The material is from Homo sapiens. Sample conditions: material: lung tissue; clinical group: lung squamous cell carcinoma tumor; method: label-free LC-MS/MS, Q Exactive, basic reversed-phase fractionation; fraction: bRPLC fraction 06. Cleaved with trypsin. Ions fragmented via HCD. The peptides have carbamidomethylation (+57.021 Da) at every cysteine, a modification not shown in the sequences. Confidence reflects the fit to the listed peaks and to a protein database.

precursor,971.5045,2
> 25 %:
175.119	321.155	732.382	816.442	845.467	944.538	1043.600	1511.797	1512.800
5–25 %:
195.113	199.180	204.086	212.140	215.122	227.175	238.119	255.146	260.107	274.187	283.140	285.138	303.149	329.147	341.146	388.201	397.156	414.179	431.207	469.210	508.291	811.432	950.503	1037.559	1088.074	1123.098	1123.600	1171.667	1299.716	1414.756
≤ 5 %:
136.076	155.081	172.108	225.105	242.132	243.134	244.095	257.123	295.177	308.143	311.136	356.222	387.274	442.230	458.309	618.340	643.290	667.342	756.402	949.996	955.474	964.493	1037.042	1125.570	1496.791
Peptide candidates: {"[Carbamyl]-KMQPDQQVVINCAIVR": 0.99}
Monoisotopic mass: 1940.9924 Da; Precursor mass error: +1.0 ppm; Intensity explained: 59%; Cleavages seen: 15 of 15; Precursor neutral mass: 1940.994 Da
Matched peaks:
  172.108 b1
  175.119 y1
  244.095 int DQ
  257.123 int QQ
  260.107 int MQ
  274.187 y2
  285.138 b2-H2O
  303.149 b2
  341.146 int QPD
  387.274 y3
  414.179 b3-NH3
  431.207 b3
  458.309 y4
  618.340 y5
  643.290 b5
  667.342 int PDQQVV
  732.382 y6
  756.402 y13^2
  811.432 y14-H2O^2
  845.467 y7
  944.538 y8
  1043.600 y9
  1171.667 y10
  1299.716 y11
  1414.756 y12
  1511.797 y13
  1512.800 y13 isotope